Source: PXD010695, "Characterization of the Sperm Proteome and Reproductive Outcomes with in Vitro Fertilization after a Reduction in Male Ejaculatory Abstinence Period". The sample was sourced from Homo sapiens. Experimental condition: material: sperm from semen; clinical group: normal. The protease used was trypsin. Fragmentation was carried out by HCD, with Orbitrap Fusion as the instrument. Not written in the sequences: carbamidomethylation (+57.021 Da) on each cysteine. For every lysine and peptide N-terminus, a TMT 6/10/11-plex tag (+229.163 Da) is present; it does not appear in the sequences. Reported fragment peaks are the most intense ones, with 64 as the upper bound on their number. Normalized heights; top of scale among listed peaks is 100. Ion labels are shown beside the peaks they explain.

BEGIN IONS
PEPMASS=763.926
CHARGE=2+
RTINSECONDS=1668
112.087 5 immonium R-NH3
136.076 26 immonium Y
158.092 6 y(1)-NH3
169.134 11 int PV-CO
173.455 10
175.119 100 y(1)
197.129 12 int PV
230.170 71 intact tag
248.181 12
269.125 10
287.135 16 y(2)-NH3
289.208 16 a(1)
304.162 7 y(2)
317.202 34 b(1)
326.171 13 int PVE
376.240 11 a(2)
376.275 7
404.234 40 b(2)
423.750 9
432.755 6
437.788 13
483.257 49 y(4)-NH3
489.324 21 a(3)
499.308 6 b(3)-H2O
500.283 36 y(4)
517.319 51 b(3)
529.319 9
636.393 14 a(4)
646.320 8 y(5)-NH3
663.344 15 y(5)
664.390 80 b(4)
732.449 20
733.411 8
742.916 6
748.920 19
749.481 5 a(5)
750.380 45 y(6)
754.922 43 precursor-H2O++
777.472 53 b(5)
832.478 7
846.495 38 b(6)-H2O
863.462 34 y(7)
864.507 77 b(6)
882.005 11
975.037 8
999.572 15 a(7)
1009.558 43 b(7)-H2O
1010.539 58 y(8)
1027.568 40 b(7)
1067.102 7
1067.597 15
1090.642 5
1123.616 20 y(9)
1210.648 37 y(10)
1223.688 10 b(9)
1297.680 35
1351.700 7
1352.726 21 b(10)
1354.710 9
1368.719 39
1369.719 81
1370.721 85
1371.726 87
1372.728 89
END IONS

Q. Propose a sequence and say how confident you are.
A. {"SSLFISYPVER": 0.99}

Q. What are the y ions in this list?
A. y1, y2, y4, y5, y6, y7, y8, y9 and y10.

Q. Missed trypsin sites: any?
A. None were missed.

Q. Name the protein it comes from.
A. Actin-related protein T3 (ACTRT3, Q9BYD9), residues 62 to 72.

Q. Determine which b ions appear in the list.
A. b1, b2, b3, b4, b5, b6, b7, b9 and b10.